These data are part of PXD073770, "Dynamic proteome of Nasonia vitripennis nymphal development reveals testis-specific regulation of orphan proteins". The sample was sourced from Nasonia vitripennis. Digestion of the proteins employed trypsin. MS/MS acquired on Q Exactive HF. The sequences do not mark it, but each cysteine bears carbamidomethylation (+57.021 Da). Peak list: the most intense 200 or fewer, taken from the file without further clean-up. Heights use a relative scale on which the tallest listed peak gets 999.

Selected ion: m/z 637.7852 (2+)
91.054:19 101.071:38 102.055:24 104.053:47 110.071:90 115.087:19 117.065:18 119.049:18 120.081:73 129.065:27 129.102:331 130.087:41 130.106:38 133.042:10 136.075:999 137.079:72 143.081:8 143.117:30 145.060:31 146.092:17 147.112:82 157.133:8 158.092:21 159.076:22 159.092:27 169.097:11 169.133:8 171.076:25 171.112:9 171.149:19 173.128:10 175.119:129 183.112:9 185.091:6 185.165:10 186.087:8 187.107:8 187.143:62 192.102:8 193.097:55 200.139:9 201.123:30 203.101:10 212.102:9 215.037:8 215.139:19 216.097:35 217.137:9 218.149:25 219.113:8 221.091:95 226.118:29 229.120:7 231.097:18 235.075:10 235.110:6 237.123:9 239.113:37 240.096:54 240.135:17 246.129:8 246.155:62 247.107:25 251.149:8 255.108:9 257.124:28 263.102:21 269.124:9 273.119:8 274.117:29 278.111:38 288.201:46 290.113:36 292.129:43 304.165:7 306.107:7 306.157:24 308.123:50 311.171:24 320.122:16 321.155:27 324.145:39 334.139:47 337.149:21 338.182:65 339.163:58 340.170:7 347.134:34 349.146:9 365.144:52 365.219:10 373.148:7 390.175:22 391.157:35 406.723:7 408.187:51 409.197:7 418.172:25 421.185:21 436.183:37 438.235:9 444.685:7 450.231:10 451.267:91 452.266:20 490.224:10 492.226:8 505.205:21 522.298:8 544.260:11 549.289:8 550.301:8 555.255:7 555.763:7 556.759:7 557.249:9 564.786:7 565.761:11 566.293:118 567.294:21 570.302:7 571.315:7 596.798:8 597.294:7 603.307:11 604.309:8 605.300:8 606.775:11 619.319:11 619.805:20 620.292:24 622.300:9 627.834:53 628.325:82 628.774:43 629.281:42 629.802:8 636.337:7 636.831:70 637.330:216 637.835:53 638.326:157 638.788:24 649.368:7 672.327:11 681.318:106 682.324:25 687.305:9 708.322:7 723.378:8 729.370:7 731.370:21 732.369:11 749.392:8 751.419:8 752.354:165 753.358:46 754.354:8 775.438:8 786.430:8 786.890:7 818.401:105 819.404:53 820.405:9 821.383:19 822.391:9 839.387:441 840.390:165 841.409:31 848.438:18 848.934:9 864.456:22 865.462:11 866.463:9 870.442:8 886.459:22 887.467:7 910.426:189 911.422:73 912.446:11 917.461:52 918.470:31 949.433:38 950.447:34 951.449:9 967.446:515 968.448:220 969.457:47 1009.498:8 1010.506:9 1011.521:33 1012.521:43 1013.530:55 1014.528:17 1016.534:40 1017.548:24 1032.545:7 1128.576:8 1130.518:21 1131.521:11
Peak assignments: 175.119 is y1 | 338.182 is y2 | 451.267 is y3 | 566.293 is y4 | 681.318 is y5 | 752.354 is y6 | 839.387 is y7 | 910.426 is y8 | 967.446 is y9 | 1130.518 is y10 | 565.761 is y10^2+ | 145.060 is b2 | 308.123 is b3 | 365.144 is b4 | 436.183 is b5 | 158.092 is y1-NH3 | 321.155 is y2-NH3 | 821.383 is y7-H2O | 949.433 is y9-H2O | 556.759 is y10-H2O^2+ | 557.249 is y10-NH3^2+ | 290.113 is b3-H2O | 347.134 is b4-H2O | 418.172 is b5-H2O | 505.205 is b6-H2O | 117.065 is a2 | 337.149 is a4 | 408.187 is a5 | 628.774 is precursor-H2O^2+ | 101.071 is int(GA-CO) | 129.065 is int(GA) | 159.076 is int(AS) | 193.097 is int(GY-CO) | 201.123 is int(DI-CO) | 216.097 is int(GAS) | 221.091 is int(GY) | 229.120 is int(DI) | 278.111 is int(GYG) | 292.129 is int(YGA) | 136.075 is Y immonium | 137.079 is Y immonium iso1 | 452.266 is y3 iso1 | 567.294 is y4 iso1 | 629.281 is precursor-H2O^2+ iso1 | 682.324 is y5 iso1 | 753.358 is y6 iso1 | 822.391 is y7-H2O iso1 | 840.390 is y7 iso1 | 911.422 is y8 iso1 | 968.448 is y9 iso1 | 969.457 is y9 iso2 | 1131.521 is y10 iso1
Leading candidate: SGYGASADDIYR 0.99
Modifications: none | Elemental formula: C54H79N15O21 | Theoretical neutral mass: 1273.5575 Da | Share of listed intensity explained: 55% | Cleavages seen: 10 of 11 | Protein match: Uncharacterized protein (A0A7M6UDT2) | Protein positions: 719-730 | Organism: Nasonia vitripennis | Observed mass: 1273.556 Da | Order taken from the database: S1-G2